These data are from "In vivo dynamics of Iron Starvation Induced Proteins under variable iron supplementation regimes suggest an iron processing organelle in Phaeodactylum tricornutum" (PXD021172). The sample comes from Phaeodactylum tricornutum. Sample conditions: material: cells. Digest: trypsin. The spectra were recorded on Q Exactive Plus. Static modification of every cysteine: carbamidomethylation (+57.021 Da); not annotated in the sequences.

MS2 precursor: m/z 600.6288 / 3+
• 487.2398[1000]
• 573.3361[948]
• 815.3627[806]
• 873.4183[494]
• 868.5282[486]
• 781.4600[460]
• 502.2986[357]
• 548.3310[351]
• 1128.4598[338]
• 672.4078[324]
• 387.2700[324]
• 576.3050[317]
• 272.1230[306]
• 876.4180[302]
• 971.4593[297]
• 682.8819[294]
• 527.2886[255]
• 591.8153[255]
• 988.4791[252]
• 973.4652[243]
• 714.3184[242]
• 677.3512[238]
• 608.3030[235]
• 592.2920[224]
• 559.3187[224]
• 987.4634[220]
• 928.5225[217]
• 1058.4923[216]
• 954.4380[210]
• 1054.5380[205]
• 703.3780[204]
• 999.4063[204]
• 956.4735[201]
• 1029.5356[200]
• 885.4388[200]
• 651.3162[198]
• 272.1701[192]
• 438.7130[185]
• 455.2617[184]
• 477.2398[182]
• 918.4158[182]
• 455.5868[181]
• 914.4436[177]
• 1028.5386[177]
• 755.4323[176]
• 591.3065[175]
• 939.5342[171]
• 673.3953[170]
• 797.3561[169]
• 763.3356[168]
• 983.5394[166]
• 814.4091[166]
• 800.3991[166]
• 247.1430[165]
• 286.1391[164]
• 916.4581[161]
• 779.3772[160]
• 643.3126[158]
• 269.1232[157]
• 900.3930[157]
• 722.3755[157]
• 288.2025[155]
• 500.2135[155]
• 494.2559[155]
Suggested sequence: MAVHQTESDEVADVLR - high, 90%
PTMs: none
Molecular formula: C74H122N22O28S
Theoretical neutral mass: 1798.8520 Da
Matched intensity: 21%
Backbone bonds with an ion: 8 of 15
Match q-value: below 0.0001
From protein: Protein transport protein SEC23 (Sec23, B7FP49)
Location: 527-542
Species: Phaeodactylum tricornutum
Neutral mass: 1798.865 Da
Marked peaks: 288.2025: y2, 387.2700: y3, 502.2986: y4, 573.3361: y5, 672.4078: y6, 916.4581: y8, 797.3561: b7, 999.4063: b9, 500.2135: b9(2+), 1128.4598: b10, 608.3030: y11-H2O(2+), 286.1391: int VAD